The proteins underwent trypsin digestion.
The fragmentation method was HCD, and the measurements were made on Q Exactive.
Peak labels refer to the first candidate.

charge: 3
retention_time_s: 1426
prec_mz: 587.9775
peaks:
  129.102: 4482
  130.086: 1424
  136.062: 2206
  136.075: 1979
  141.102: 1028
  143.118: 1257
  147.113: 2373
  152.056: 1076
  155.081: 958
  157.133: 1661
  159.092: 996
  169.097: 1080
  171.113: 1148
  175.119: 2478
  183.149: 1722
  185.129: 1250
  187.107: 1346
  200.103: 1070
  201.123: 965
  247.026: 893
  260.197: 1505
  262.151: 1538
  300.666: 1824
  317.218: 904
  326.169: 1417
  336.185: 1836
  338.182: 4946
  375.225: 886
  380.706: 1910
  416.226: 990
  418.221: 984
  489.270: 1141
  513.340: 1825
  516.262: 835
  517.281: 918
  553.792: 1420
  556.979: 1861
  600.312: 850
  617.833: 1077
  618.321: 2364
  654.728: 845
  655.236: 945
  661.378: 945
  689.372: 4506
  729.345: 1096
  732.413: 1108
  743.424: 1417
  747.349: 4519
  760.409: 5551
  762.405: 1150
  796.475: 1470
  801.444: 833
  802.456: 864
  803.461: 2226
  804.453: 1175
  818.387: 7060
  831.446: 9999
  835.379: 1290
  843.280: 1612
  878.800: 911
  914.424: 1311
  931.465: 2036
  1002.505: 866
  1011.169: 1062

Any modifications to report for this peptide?
None.

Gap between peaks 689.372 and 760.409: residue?
The separation is 71.037, consistent with alanine (A) at residue mass 71.037.

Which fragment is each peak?
147.113  y1+ +K
260.197  y2+ +L
375.225  y3+ +D
489.270  y4+ +N
747.349  y6+ +EE
818.387  y7+ +A
931.465  y8+ +L
1002.505  y9+ +A
418.221  b3+ +RFN
517.281  b4+ +V
689.372  b6+ +TA
760.409  b7+ +A
380.706  b7++
831.446  b8+ +A
416.226  b8++
129.102  y1-H2O+
130.086  y1-NH3+
729.345  y6-H2O+
300.666  b5-H2O++
336.185  b6-H2O++
661.378  a6+
732.413  a7+
157.133  internal-AL-CO
185.129  internal-AL
201.123  internal-VT

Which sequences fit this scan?
1) RFNVTAAALAEENDLK - 0.99